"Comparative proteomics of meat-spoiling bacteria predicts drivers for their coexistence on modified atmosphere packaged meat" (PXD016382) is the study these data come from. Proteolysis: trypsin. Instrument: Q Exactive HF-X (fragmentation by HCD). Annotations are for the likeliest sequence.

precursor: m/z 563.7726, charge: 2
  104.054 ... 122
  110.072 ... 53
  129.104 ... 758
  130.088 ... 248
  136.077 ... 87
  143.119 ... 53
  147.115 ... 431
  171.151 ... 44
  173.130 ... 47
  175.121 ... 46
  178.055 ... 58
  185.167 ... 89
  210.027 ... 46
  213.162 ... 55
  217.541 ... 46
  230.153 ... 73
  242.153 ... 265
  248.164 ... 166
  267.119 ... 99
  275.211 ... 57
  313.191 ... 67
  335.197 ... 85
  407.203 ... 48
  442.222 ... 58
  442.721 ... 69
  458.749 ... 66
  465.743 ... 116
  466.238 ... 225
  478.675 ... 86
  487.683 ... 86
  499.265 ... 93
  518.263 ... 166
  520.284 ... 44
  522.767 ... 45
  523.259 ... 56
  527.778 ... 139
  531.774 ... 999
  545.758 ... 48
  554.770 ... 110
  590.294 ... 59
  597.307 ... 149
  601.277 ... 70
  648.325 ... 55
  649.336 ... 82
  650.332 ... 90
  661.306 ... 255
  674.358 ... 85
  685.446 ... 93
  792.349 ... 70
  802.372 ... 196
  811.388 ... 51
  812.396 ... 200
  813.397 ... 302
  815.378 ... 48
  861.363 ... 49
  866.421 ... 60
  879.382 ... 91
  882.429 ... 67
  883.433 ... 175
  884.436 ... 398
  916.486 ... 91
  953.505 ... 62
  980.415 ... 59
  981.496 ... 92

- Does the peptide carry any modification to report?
  Yes, it has oxidation on M1.

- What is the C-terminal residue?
  K, lysine.

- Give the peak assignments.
  y1	147.115
y2	248.164
y3	335.197
y4	466.238
b5	661.306
b6	792.349
b7	879.382
y1-18	129.104
y1-17	130.088
y2-18	230.153
b5-64	597.307
b7-64	815.378
b7-18	861.363
prec-64(2+)	531.774
prec-18(2+)	554.770
imm M	104.054

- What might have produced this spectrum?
  M(+15.99)REIDMSTK
P(correct): 99%
Apparently also in the isolation window: AGLAYEDEKK, charge 2, m/z 562.30; its peaks: b3 242.153, y2 275.211, b4 313.191, y5 648.325, y6 811.388, y7 882.429